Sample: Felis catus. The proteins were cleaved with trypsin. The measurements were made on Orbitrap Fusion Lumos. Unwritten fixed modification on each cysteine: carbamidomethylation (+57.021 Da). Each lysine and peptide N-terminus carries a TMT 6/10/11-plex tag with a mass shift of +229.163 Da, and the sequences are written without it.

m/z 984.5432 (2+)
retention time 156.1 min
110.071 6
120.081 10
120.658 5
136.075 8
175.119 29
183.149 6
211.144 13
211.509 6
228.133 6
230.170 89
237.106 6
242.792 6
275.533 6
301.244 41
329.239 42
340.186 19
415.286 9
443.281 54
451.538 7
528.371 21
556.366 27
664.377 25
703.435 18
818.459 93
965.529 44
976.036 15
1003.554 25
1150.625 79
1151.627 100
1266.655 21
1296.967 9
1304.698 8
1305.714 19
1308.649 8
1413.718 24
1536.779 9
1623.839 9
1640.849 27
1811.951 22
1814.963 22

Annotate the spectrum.
175.119	y_1
664.377	y_5
1003.554	y_8
1150.625	y_9
329.239	b_1
443.281	b_2
556.366	b_3
703.435	b_4
818.459	b_5
965.529	b_6
1304.698	b_9
301.244	a_1
415.286	a_2
528.371	a_3
976.036	precursor-17^2+
183.149	int. PL-28
211.144	int. PL
228.133	int. NL
340.186	int. PLE
120.081	Imm-F
136.075	Imm-Y
230.170	whole tag
1151.627	y_9 isotope

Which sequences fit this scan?
VNLFDFPLEVQYVR
Reliability: 99%

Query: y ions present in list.
y1, y5, y8 and y9.

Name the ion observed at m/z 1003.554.
The peak at m/z 1003.554 belongs to y_8, i.e. the last 8 residues (PLEVQYVR), charge 1+.

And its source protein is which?
Milk fat globule EGF and factor V/VIII domain containing (MFGE8, A0ABI7YUF9), residues 228 to 241.

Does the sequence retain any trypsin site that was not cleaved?
Zero.